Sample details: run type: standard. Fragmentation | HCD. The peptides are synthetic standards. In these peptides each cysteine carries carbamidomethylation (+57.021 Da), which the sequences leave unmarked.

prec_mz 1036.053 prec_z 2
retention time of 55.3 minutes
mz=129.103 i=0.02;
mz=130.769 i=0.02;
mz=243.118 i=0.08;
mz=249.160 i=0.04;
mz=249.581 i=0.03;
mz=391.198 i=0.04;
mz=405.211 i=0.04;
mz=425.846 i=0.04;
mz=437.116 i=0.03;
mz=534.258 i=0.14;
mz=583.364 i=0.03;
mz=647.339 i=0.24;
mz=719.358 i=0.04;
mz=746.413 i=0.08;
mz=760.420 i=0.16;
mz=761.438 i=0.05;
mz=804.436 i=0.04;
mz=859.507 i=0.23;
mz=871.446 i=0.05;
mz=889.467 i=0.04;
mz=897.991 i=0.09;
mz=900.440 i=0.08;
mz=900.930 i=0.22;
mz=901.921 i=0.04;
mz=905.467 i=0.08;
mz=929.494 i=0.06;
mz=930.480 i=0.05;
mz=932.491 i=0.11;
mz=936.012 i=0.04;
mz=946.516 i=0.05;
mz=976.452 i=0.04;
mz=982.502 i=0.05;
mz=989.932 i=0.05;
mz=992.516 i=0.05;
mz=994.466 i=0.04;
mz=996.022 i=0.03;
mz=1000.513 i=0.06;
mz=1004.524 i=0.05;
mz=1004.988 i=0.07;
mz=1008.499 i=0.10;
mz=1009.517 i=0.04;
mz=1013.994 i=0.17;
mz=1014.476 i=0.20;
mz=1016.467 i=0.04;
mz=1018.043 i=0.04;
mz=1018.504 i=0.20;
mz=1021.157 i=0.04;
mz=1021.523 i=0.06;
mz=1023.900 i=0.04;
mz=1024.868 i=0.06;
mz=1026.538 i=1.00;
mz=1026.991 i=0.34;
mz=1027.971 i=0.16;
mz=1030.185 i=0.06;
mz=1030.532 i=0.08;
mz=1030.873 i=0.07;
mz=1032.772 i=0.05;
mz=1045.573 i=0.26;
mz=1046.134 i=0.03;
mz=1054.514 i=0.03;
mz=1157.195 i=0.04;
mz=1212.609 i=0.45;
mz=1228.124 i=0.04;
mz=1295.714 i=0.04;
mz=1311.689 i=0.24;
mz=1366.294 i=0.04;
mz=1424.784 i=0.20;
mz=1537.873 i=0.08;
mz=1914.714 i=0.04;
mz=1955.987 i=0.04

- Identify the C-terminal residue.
  Lysine, written K.

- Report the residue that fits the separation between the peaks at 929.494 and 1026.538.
  They sit 97.044 apart, and that matches proline (P) (residue mass 97.053).

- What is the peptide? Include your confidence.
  {"YLQEIIVWPPLWDRDK": "firm"}

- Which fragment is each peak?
  1026.538 is y8 | 1212.609 is y9 | 1045.573 is b8 | 1311.689 is y10 | 647.339 is b5 | 859.507 is b7 | 1424.784 is y11 | 760.420 is b6 | 534.258 is b4 | 897.991 is y14++ | 1537.873 is y12 | 929.494 is y7 | 889.467 is y14-NH3++ | 249.160 is a2 | 405.211 is b3 | 719.358 is y5 | 1009.517 is y8-NH3 | 129.103 is y1-H2O

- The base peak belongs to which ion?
  The peak at m/z 1026.538 is y8: the last 8 residues (PPLWDRDK), charge 1+.